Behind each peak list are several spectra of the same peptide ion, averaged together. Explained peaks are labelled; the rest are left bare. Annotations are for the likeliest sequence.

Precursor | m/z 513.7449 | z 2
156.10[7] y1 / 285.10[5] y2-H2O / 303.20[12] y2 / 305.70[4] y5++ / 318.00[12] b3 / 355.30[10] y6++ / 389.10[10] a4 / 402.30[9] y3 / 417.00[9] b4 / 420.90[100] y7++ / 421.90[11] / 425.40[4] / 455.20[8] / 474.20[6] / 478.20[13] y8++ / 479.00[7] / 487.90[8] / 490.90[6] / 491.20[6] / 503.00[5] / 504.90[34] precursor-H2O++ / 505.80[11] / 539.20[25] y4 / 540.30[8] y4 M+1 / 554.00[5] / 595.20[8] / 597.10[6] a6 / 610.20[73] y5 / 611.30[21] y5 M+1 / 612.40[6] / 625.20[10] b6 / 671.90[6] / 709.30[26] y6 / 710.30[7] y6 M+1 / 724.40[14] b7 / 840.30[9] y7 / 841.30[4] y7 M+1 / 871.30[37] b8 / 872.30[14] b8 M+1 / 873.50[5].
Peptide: ADMVAHVFH
Estimated probability: 0.99
Mods: none
Chemical formula: C46H67N13O12S
Intensity explained: 82%
Protein: Ubiquinone/menaquinone biosynthesis C-methyltransferase UbiE (ubiE, P0A887)
Location: 22-30
Organism: Escherichia coli
Stretches of unproven order: none

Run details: The biological source of the sample is Escherichia coli. The data were collected using CID fragmentation. Fragment m/z values are accurate only to about 0.5.